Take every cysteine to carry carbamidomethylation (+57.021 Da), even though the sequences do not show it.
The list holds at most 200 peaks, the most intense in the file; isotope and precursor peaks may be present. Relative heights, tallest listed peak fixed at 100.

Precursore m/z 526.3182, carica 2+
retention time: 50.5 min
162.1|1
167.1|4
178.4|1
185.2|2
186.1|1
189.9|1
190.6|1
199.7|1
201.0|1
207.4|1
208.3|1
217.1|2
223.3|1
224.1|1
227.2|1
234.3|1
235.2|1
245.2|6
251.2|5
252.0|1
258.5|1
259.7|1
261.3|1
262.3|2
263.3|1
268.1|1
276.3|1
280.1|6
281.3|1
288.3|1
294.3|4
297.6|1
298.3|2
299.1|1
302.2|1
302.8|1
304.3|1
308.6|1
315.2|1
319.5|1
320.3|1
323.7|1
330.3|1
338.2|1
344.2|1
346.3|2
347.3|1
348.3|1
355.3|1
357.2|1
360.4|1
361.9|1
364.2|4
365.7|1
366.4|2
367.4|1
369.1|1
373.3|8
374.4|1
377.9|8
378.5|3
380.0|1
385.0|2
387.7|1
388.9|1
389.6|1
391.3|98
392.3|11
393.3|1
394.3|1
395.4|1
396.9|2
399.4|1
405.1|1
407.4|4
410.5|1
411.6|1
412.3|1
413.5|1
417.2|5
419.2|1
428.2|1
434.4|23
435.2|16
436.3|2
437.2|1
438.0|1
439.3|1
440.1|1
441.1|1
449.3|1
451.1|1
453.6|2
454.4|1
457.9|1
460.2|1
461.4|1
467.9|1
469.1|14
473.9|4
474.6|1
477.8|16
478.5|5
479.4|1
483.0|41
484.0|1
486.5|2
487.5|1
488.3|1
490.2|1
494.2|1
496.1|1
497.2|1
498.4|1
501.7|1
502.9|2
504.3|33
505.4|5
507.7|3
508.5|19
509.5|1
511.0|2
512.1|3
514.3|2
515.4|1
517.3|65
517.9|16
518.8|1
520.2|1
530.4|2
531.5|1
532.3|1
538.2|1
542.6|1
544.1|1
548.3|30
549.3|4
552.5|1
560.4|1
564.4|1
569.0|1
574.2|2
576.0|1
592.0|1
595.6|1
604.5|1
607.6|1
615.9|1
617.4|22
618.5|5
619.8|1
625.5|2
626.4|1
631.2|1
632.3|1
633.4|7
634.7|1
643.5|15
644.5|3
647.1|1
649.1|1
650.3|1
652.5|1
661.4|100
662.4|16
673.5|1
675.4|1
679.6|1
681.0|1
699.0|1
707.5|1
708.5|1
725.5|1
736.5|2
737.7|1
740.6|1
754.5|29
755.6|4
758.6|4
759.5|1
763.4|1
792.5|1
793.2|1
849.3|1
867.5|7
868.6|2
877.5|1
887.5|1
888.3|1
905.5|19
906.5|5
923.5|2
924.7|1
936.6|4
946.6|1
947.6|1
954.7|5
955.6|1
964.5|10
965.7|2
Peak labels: 294.3 y2, 391.3 y3, 504.3 y4, 617.4 y5, 754.5 y6, 377.9 y6++, 867.5 y7, 434.4 y7++, 954.7 y8, 477.8 y8++, 548.3 b5, 661.4 b6, 758.6 b7, 905.5 b8, 373.3 y3-H2O, 936.6 y8-H2O, 167.1 b2-H2O, 280.1 b3-H2O, 417.2 b4-H2O, 530.4 b5-H2O, 643.5 b6-H2O, 633.4 a6, 517.3 prec-H2O++, 374.4 y3-H2O isotope, 392.3 y3 isotope, 505.4 y4 isotope, 531.5 b5-H2O isotope, 549.3 b5 isotope, 618.5 y5 isotope, 644.5 b6-H2O isotope, 662.4 b6 isotope, 755.6 y6 isotope, 759.5 b7 isotope, 868.6 y7 isotope, 906.5 b8 isotope, 955.6 y8 isotope
Suggested sequence: PSLHLIPFK
How sure: 99%
Chemical formula: C52H82N12O11
Intensity explained: 68%
Cleavages seen: 8 of 8

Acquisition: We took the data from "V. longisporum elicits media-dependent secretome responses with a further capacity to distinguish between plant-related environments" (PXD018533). Organism: Verticillium longisporum. Conditions of this sample: strain: Vl43; material: culture supernatant (exoproteome); medium: simulated xylem medium; time: 4 days in test medium after 4 days pre-culture. For digestion, trypsin was used. The instrument in this experiment was LTQ Orbitrap Velos; ions were fragmented by CID. Low-resolution MS/MS; allow 0.5 m/z on fragment masses.